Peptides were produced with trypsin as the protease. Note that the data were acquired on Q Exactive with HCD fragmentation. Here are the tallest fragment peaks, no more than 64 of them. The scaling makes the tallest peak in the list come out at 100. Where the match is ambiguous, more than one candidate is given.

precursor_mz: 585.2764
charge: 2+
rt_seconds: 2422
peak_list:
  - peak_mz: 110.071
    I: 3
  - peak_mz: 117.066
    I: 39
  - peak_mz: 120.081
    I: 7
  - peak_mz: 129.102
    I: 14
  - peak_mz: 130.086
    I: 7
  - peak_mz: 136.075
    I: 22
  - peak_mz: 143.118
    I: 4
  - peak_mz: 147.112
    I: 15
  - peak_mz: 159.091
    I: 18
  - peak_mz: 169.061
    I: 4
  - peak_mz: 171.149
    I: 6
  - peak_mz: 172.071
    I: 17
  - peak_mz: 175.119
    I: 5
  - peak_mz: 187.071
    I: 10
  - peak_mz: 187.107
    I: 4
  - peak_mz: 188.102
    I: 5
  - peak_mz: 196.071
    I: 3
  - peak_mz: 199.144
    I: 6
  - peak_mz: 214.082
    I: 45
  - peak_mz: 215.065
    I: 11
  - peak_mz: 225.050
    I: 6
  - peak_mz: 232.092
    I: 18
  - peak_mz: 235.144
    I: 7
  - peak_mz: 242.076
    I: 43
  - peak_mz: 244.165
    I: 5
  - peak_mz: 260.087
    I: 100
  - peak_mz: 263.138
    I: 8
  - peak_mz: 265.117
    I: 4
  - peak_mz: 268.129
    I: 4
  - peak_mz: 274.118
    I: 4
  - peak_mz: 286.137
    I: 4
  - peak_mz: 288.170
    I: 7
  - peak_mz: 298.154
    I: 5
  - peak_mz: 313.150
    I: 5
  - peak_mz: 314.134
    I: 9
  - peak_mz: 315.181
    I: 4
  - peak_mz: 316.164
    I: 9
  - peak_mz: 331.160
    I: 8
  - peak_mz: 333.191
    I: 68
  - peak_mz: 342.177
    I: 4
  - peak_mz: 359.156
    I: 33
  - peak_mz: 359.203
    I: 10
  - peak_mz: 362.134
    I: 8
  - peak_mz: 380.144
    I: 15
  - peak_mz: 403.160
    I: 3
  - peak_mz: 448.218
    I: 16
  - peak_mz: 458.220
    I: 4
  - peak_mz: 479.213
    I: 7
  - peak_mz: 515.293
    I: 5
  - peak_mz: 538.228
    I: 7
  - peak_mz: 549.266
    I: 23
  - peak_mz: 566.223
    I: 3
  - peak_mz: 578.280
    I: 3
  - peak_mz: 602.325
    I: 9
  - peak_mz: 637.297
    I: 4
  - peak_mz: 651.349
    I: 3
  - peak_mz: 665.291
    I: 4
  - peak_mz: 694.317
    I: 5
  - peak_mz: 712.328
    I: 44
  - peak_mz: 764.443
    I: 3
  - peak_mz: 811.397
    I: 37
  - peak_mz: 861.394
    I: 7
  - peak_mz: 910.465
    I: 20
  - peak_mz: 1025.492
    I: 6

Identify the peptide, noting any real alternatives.
[Carbamidomethyl]-SDVVYTDWK
Reliability: fairly high, 85%
Runners-up: none

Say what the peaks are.
a1 (117.066), y1-H2O (129.102), y1-NH3 (130.086), Imm-Y (136.075), y1 (147.112), Imm-W (159.091), int. VV-CO (171.149), int. VV (199.144), a2 (232.092), int. VY-CO (235.144), b2-H2O (242.076), b2 (260.087), int. VY (263.138), int. YT (265.117), y2-H2O (315.181), y2-NH3 (316.164), a3 (331.160), y2 (333.191), b3 (359.156), int. YTD-H2O (362.134), int. YTD (380.144), int. TDW (403.160), y3 (448.218), b4 (458.220), int. VYTD (479.213), y4 (549.266), int. YTDW (566.223), y5-H2O (694.317), y5 (712.328), y6 (811.397), y7 (910.465), y8 (1025.492)